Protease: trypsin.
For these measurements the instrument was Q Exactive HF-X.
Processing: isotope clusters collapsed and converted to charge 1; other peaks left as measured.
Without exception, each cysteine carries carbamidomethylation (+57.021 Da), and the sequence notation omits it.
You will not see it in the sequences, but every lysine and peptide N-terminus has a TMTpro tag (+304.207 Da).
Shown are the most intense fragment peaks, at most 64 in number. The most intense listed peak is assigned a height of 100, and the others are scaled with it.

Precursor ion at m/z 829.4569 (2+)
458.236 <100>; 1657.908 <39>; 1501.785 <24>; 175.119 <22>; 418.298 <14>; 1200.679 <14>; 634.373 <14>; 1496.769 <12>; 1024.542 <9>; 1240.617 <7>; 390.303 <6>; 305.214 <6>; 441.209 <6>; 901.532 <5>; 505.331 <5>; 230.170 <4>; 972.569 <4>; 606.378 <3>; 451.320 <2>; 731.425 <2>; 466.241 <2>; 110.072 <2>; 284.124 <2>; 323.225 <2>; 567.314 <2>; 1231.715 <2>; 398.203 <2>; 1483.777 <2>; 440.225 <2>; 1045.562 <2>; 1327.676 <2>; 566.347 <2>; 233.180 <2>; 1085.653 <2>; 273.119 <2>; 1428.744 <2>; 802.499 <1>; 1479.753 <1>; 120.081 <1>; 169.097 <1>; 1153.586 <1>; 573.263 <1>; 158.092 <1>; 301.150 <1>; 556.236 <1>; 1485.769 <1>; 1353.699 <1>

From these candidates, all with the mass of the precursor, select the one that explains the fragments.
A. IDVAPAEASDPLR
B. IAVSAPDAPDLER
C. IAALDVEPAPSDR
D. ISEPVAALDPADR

Pick D, ISEPVAALDPADR. A count of matched b and y ions gives 4 for A, 4 for B, 4 for C and 14 for D.

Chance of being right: 0.99
Peak assignments: y4 (458.24), prec (1657.91), y1 (175.12), b1 (418.30), b9 (1200.68), b3 (634.37), y10 (1024.54), y12 (1240.62), a1 (390.30), cleaved tag (305.21), y4-NH3 (441.21), b6 (901.53), b2 (505.33), b7 (972.57), a3 (606.38), b4 (731.43), int DPA (284.12), int PVAALD (567.31), y4-H2O (440.23), b8 (1085.65), y2-NH3 (273.12), int PA (169.10), y11 (1153.59), y5 (573.26), y1-NH3 (158.09), y5-NH3 (556.24)